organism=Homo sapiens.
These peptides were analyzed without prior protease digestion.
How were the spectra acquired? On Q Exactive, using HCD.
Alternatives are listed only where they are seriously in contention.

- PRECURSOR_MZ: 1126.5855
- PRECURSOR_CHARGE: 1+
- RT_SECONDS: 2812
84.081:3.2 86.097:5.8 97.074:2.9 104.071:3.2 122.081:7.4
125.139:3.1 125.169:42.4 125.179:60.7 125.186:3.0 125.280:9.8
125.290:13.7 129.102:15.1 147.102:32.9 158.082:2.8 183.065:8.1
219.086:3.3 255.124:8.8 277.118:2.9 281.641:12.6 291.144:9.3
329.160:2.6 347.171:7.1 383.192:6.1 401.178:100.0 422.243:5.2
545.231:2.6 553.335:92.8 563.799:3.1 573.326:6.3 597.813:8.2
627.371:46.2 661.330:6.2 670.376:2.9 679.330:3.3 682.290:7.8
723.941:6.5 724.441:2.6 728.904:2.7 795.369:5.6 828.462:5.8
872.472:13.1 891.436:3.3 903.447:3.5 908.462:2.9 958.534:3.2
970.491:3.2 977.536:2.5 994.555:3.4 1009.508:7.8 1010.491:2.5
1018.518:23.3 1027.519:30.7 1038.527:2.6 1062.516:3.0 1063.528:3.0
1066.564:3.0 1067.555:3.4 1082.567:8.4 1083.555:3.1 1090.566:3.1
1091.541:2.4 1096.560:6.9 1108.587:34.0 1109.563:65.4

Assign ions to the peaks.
[(86.097, "L/I immonium"), (401.178, "b3"), (545.231, "b5"), (682.290, "b6"), (795.369, "b7"), (891.436, "b8-NH3"), (908.462, "b8"), (970.491, "y9"), (1009.508, "b9"), (1108.587, "parent-H2O"), (1109.563, "parent-NH3")]

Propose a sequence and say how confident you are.
REDGSHILTV
How sure: 99%
Not ruled out: nothing close

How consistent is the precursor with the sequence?
Calc. m/z 1126.5851, error +0.3 ppm.

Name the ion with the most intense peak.
The peak at m/z 401.178 belongs to b3, i.e. the first 3 residues (RED), charge 1+.